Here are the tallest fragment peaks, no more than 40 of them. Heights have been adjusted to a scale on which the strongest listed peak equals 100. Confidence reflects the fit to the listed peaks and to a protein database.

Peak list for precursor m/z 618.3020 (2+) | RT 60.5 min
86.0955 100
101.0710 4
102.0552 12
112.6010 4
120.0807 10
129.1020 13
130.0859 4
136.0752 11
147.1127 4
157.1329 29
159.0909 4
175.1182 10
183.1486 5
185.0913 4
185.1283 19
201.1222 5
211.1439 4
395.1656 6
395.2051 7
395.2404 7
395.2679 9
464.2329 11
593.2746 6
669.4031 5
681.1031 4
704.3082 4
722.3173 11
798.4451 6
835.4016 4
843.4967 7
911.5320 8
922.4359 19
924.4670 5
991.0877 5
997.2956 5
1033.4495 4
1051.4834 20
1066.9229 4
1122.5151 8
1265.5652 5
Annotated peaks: y1 +K (147.1127) | y3 +WM (464.2329) | y4 +E (593.2746) | y5 +E (722.3173) | y6 +L (835.4016) | y7 +S (922.4359) | y8 +E (1051.4834) | y9 +A (1122.5151) | b2 +LA (185.1283) | y1-H2O (129.1020) | y1-NH3 (130.0859) | y5-H2O (704.3082) | a2 (157.1329) | internal SL (201.1222) | Imm-L/I (86.0955) | Imm-E (102.0552) | Imm-W (159.0909)
Proposed peptide: LAESLEEWMK
P(correct): 99%
Modified residues: none; Monoisotopic mass: 1234.5904 Da; Precursor error: -0.8 ppm; Matched intensity: 67%; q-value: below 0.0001; Order not shown by the fragments: W8-M9

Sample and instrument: Sample source (organism): Schistosoma mansoni. The sample: material: esophageal fragment of adult worm; time: adult, 45 days after mouse infection. The proteins underwent trypsin digestion. Acquisition was done on Q Exactive HF.